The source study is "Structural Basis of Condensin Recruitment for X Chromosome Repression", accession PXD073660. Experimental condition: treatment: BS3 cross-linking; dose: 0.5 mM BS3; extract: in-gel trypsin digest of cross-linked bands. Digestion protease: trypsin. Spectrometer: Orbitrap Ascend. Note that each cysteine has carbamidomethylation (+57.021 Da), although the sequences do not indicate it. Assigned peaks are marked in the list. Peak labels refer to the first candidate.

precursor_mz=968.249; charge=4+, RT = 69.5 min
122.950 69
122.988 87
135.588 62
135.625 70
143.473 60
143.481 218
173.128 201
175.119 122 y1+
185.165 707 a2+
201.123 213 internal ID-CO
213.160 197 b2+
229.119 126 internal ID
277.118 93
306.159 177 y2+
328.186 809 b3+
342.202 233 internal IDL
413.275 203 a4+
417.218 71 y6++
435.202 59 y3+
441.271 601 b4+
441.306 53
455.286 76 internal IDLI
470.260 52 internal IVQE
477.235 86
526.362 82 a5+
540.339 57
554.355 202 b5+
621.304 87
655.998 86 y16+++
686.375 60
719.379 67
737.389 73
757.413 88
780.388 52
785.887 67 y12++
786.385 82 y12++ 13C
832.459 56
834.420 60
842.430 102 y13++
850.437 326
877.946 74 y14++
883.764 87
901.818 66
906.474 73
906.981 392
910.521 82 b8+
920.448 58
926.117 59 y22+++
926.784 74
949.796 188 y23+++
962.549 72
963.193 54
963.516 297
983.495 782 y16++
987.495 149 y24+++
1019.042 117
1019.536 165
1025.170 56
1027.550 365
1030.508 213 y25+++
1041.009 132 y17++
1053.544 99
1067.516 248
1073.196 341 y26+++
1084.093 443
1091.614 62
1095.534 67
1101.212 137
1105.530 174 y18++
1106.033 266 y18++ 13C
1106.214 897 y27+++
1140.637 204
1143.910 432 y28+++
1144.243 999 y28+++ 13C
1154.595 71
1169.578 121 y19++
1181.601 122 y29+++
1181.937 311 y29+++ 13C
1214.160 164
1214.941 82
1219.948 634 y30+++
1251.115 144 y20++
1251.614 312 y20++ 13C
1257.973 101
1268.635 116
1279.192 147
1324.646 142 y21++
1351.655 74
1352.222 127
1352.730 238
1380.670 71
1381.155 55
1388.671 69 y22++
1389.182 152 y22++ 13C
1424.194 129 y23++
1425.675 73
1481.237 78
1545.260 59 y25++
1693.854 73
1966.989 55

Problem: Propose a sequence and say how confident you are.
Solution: VIDLIVQELAQFYKEDPNALFTLFNDRIEEMR [very strong]

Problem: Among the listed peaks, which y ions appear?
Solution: y1, y2, y3, y6, y12, y13, y14, y16, y17, y18, y19, y20, y21, y22, y23, y24, y25, y26, y27, y28, y29 and y30.

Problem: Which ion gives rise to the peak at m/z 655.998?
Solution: It is y16+++ at m/z 655.998: the last 16 residues (PNALFTLFNDRIEEMR), charge 3+.

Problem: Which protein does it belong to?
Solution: Condensin complex subunit capg-1 (capg-1, G5EFJ4), residues 612 to 643.

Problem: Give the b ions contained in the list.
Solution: b2, b3, b4, b5 and b8.